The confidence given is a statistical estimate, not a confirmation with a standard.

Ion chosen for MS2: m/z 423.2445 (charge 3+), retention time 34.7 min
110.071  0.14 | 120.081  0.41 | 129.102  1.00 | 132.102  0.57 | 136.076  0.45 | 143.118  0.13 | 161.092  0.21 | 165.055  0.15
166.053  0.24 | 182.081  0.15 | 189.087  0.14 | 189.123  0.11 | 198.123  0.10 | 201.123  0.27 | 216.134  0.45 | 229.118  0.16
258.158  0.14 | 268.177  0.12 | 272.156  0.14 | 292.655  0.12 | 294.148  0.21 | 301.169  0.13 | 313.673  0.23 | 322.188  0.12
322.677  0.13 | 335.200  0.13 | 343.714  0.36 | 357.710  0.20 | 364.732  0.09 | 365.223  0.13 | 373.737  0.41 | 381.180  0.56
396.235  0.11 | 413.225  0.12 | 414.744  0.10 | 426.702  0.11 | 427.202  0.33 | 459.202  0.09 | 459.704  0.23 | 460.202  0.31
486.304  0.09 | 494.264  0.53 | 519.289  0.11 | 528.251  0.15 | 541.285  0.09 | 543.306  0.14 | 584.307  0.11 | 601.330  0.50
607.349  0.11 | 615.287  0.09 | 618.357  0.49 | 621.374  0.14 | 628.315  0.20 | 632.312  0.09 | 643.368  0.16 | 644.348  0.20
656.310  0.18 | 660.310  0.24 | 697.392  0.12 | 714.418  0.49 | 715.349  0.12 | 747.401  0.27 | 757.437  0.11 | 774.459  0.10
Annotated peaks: 166.05 = y1 | 294.15 = y2 | 381.18 = y3 | 494.26 = y4 | 607.35 = y5 | 774.46 = b6 | 268.18 = b2-NH3 | 543.31 = b4-NH3 | 272.16 = b4-NH3++ | 643.37 = b5-H2O | 644.35 = b5-NH3 | 322.19 = b5-H2O++ | 322.68 = b5-NH3++ | 757.44 = b6-NH3 | 120.08 = imm(F)
Best hit: KRFQTLISKM[Oxidation] [high, 99%]
Modified residues: oxidation on M10
Precursor error: -0.1 ppm
Matched intensity: 23%
Backbone bonds with an ion: 5 of 9
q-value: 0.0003
Observed mass: 1266.712 Da
Residues whose order the peaks leave open: K1-T5

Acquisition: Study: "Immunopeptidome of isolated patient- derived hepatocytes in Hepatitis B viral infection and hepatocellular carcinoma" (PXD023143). The material is from Homo sapiens. Sample conditions: extract: HLA-I bound peptides (immunoprecipitation). The peptides were measured without protease digestion. Instrument used: Orbitrap Fusion Lumos. Fragmentation used: HCD.